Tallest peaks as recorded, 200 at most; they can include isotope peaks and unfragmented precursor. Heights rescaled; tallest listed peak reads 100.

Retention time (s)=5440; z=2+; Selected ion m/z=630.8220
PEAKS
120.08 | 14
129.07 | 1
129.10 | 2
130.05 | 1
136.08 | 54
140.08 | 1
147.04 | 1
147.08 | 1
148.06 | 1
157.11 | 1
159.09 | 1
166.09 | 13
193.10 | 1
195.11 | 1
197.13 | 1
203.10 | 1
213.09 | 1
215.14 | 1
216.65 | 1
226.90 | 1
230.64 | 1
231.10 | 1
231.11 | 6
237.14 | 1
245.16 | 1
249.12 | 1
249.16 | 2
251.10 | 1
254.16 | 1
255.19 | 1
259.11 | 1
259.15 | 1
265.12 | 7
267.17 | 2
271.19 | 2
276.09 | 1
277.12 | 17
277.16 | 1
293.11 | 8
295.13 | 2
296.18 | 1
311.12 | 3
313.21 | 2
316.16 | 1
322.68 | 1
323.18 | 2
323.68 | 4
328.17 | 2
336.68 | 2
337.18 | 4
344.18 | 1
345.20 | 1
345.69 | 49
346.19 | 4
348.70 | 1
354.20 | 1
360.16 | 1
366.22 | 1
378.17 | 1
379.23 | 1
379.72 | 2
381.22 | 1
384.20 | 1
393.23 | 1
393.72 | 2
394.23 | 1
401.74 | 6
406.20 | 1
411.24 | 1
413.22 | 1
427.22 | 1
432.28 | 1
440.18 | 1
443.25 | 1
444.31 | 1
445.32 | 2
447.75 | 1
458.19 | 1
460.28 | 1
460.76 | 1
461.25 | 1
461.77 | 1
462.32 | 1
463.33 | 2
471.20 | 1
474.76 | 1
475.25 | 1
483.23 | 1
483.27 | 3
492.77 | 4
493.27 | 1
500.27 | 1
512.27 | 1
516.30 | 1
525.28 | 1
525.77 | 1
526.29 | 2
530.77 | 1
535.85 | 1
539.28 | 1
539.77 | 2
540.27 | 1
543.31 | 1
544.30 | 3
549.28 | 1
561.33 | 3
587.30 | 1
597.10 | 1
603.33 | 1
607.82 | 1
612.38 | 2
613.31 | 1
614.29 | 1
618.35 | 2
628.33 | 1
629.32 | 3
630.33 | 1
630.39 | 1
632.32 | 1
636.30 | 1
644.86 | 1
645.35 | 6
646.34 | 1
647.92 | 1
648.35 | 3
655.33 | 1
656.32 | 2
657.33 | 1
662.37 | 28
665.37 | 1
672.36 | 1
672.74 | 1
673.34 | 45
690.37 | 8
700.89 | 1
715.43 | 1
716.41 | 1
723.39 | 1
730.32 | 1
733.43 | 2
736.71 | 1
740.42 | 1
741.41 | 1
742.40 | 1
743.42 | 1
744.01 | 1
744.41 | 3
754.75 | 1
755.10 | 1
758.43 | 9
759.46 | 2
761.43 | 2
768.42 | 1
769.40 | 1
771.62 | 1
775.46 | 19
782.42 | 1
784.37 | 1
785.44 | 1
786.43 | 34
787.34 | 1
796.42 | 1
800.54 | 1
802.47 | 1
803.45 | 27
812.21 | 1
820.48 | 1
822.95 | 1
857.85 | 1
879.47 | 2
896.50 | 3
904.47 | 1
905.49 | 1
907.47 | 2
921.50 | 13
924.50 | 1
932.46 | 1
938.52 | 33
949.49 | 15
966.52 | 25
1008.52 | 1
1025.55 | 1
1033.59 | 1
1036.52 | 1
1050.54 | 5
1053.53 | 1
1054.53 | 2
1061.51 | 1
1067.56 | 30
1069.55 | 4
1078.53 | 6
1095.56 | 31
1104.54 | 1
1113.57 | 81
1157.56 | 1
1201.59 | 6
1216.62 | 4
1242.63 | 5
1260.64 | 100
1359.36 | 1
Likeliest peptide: RRFTEIYEF (0.99)
Molecular formula: C59H85N15O16 | Matched intensity: 70% | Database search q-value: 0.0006 | Measured neutral mass: 1259.629 Da
Fragment assignments: 120.08 imm. F | 136.08 imm. Y | 166.09 y1 | 203.10 internal-TE-28 | 213.09 internal-TE-18 | 231.10 internal-TE | 231.11 internal-FT-18 | 249.12 internal-FT | 249.16 internal-IY-28 | 265.12 internal-YE-28 | 277.12 y2-18 | 277.16 internal-IY | 293.11 internal-YE | 295.13 y2 | 296.18 b2-17 | 313.21 b2 | 336.68 b5-18(2+) | 337.18 b5-17(2+) | 344.18 internal-TEI | 345.69 b5(2+) | 346.19 b5(2+) iso1 | 360.16 internal-FTE-18 | 378.17 internal-FTE | 393.23 b6-18(2+) | 393.72 b6-17(2+) | 406.20 internal-EIY | 432.28 a3 | 440.18 y3-18 | 443.25 b3-17 | 458.19 y3 | 460.28 b3 | 474.76 b7-18(2+) | 475.25 b7-17(2+) | 539.28 b8-18(2+) | 539.77 b8-17(2+) | 543.31 b4-18 | 544.30 b4-17 | 561.33 b4 | 662.37 a5 | 672.36 b5-18 | 673.34 b5-17 | 690.37 b5 | 775.46 a6 | 785.44 b6-18 | 786.43 b6-17 | 803.45 b6 | 938.52 a7 | 949.49 b7-17 | 966.52 b7 | 1067.56 a8 | 1078.53 b8-17 | 1095.56 b8 | 1104.54 y8 | 1260.64 p

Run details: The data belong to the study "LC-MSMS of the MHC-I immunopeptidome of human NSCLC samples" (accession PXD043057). This sample is of Homo sapiens origin. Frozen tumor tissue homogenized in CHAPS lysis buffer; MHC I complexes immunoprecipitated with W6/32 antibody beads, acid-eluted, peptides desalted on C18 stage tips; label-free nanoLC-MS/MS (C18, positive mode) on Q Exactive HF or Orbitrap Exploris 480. Sample details: material: lung tumor tissue; clinical group: non-small cell lung carcinoma; extract: MHC class I immunoprecipitation (W6/32), eluted peptides. Digestion enzyme: none used.